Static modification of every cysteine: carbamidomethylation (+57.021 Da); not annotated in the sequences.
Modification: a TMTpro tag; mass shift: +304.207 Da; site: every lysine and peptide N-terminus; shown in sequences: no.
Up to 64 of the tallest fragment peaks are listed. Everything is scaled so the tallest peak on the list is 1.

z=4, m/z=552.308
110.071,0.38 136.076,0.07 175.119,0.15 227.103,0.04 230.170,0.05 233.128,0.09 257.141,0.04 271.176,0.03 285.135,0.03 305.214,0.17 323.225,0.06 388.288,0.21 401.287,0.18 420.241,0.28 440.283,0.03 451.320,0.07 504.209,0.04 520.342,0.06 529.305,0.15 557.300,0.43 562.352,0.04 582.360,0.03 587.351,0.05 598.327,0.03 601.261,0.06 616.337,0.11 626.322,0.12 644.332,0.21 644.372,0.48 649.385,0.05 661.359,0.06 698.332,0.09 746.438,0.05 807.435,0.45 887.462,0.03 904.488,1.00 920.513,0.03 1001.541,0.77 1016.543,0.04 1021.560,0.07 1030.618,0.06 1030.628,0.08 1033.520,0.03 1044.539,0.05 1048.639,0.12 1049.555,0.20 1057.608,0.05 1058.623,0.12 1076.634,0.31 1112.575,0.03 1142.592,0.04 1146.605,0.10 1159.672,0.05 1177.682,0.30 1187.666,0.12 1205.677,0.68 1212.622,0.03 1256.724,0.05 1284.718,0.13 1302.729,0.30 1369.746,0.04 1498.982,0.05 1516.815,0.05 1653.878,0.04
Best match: DHSKEPPYGADILR (99%)
PTMs: only the fixed ones
Elemental formula: C86[13C]14H158N22[15N]4O29
Calculated monoisotopic mass: 2205.2039 Da
Matched intensity: 80%
Cleavages seen: 11 of 13
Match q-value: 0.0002
Measured neutral mass: 2205.203 Da
Order not shown by the fragments: A10-D11
Marked peaks:
904.488,y8
1001.541,y9
1205.677,b5
644.372,y6
807.435,y7
557.300,b2
110.071,imm H
1076.634,b4
1302.729,b6
1177.682,a5
420.241,b1
644.332,b3
401.287,y3
305.214,cleaved tag
175.119,y1
529.305,a2
1284.718,b6-H2O
626.322,b3-H2O
1058.623,b4-H2O
1187.666,b5-H2O
1048.639,a4
616.337,a3
136.076,imm Y
520.342,internal SK
601.261,internal PPYGAD
587.351,y5
746.438,internal SKEP
649.385,internal SKE
227.103,internal EP
504.209,internal PYGAD
562.352,internal KE
887.462,y8-NH3
1112.575,y10-H2O
271.176,y2-NH3

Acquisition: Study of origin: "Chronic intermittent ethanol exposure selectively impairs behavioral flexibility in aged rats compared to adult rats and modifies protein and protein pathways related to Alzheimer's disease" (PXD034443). Sample origin: Rattus norvegicus. Experimental condition: material: hippocampus; time: young adult (8 weeks old at start); tmt mix: ethanol gavage and water gavage rats; fraction: 23. The proteins underwent trypsin digestion. Spectra from Q Exactive HF.